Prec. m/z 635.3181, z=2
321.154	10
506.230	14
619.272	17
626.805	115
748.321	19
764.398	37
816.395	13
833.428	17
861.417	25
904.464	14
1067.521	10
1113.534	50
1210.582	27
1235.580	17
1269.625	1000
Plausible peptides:
#1 RGYENQLAYR, probability 90%
Mods: none
Molecular formula: C55H84N18O17
Precursor error: -3.6 ppm
Matched intensity: 92%
Backbone bonds with an ion: 3 of 9
Protein match: Complement component c3b, tandem duplicate 2 (LOC116065646, A0A8C9XMR8)
Residues: 1166-1175
Observed mass: 1268.622 Da
Residues the ladder does not order: G2-E4, N5-L7, A8-R10
Peak annotations: 764.398 [y6]; 1113.534 [y9]; 506.230 [b4]; 861.417 [b7]; 321.154 [y2-NH3]; 833.428 [a7]; 626.805 [precursor-NH3++]; 1269.625 [precursor]

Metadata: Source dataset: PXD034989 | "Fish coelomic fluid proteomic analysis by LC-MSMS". Digestion protease: trypsin. The mass spectrometer was timsTOF Pro.